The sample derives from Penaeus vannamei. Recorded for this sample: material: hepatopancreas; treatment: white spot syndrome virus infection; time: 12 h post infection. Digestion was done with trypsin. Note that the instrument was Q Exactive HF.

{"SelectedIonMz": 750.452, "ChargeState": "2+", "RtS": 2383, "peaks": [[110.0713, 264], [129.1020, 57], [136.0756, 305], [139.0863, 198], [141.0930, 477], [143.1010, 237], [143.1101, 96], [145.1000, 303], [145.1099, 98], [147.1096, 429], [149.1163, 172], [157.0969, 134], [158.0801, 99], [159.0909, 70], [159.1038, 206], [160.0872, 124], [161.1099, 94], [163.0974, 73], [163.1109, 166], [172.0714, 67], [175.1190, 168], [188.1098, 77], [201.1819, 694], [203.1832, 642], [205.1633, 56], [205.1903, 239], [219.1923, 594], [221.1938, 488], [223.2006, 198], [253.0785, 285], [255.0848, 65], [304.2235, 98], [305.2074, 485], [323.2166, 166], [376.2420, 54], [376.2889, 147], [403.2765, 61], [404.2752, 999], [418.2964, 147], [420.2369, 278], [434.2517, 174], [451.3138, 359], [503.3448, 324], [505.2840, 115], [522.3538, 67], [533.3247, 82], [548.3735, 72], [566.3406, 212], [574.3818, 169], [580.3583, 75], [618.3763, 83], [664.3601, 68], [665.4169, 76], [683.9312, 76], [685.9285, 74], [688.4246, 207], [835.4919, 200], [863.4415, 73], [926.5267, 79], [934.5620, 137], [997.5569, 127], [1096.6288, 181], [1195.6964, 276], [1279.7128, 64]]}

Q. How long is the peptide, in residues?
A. Its length is 8 residues.

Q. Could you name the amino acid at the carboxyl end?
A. The residue is aspartate (D).

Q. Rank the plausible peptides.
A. [iTRAQ8plex]-VVANFVK[iTRAQ8plex]D
Assignment confidence: 99%

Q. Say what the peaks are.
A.
376.2889,a1
404.2752,b1
503.3448,b2
566.3406,y2
574.3818,b3
665.4169,y3
683.9312,b7²⁺
688.4246,b4
835.4919,b5
926.5267,y5
934.5620,b6
997.5569,y6
1096.6288,y7

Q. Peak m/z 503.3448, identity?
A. m/z 503.3448: b2, the first 2 residues (VV), charge 1+.